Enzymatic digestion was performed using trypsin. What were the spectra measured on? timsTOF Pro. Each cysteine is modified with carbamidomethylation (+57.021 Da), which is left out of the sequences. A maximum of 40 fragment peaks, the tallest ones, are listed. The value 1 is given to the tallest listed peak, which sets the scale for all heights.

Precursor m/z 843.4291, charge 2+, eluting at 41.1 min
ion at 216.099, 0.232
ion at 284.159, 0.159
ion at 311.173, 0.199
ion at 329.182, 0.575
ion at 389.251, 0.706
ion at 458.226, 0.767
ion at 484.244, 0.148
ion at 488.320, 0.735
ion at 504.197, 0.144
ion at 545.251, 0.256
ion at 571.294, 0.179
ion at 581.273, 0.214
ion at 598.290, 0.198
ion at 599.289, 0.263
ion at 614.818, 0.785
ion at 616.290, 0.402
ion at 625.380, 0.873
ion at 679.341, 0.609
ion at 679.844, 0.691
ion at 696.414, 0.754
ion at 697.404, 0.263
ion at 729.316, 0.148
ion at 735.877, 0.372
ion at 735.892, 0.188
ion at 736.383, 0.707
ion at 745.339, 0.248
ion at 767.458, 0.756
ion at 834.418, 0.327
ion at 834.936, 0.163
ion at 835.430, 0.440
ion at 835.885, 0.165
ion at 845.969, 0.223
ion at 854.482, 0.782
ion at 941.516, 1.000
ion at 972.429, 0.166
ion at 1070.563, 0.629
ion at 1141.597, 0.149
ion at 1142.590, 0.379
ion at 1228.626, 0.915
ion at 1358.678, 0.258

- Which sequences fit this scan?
  1) SQIESAESSAAHVLTR [99%]

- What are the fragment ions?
  m/z 216.099: b2
m/z 311.173: b3-H2O
m/z 329.182: b3
m/z 389.251: y3
m/z 458.226: b4
m/z 488.320: y4
m/z 545.251: b5
m/z 571.294: y11^2+
m/z 598.290: b6-H2O
m/z 614.818: y12^2+
m/z 616.290: b6
m/z 625.380: y5
m/z 679.341: y13^2+
m/z 679.844: y13^2+ iso1
m/z 696.414: y6
m/z 735.877: y14^2+
m/z 745.339: b7
m/z 767.458: y7
m/z 834.418: prec-H2O^2+
m/z 854.482: y8
m/z 941.516: y9
m/z 972.429: b10-H2O
m/z 1070.563: y10
m/z 1141.597: y11
m/z 1228.626: y12

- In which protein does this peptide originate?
  Paramyosin (EDS130_LOCUS14335, A0A815NMV3, Adineta ricciae), residues 776 to 791 (not unique: other genes encoding it, 1).

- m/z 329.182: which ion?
  m/z 329.182, ion b3, the first 3 residues (SQI), charge 1+.

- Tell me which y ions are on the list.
  y3, y4, y5, y6, y7, y8, y9, y10, y11, y12, y13 and y14.